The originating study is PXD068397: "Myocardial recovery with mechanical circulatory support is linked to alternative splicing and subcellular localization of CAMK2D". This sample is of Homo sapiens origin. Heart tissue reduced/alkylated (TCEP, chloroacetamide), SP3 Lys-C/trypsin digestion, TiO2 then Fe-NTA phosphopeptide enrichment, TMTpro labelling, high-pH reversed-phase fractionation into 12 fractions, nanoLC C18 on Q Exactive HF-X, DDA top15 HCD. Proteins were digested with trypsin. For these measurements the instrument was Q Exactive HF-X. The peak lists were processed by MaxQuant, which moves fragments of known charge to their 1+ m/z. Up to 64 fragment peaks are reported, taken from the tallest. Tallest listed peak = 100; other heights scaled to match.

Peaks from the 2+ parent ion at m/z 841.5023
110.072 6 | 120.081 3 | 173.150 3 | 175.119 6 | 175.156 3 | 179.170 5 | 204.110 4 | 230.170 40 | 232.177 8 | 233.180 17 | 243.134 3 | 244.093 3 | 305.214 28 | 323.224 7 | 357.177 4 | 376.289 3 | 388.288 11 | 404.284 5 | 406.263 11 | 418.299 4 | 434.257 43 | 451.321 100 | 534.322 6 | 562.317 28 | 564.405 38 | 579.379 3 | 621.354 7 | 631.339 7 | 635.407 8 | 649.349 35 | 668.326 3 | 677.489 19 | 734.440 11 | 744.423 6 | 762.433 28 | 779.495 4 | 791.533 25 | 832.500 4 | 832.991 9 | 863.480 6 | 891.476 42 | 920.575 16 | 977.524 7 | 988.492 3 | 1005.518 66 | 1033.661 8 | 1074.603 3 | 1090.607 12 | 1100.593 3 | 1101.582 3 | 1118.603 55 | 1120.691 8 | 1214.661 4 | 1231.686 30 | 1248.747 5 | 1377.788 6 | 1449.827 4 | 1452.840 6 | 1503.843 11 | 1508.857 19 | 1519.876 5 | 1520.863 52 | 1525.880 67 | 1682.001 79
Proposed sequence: (+304.21)-EQSLENLIK(+304.21) - firm, 99%
Modifications: a TMTpro tag on the N-terminus and a TMTpro tag on K9 | Calculated mass: 1680.9907 Da | Error: -0.4 ppm | Share of listed intensity explained: 71% | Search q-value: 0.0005 | From protein: Diphthine methyl ester synthase (DPH5, Q9H2P9) | Species: Homo sapiens | Order not shown by the fragments: none
Annotated peaks:
| m/z | ion |
|---|---|
| 451.321 | y1 +K(+304.21) |
| 564.405 | y2 +I |
| 677.489 | y3 +L |
| 791.533 | y4 +N |
| 920.575 | y5 +E |
| 1033.661 | y6 +L |
| 1120.691 | y7 +S |
| 1248.747 | y8 +Q |
| 434.257 | b1 +(+304.21)-E |
| 562.317 | b2 +Q |
| 649.349 | b3 +S |
| 762.433 | b4 +L |
| 891.476 | b5 +E |
| 1005.518 | b6 +N |
| 1118.603 | b7 +L |
| 1231.686 | b8 +I |
| 631.339 | b3-H2O |
| 744.423 | b4-H2O |
| 988.492 | b6-NH3 |
| 1100.593 | b7-H2O |
| 1101.582 | b7-NH3 |
| 1214.661 | b8-NH3 |
| 406.263 | a1 |
| 534.322 | a2 |
| 621.354 | a3 |
| 734.440 | a4 |
| 863.480 | a5 |
| 977.524 | a6 |
| 1090.607 | a7 |
| 832.500 | precursor-H2O++ |
| 832.991 | precursor-NH3++ |
| 1682.001 | precursor |
| 243.134 | internal-LE |
| 244.093 | internal-EN |
| 357.177 | internal-LEN |
| 305.214 | tag ion |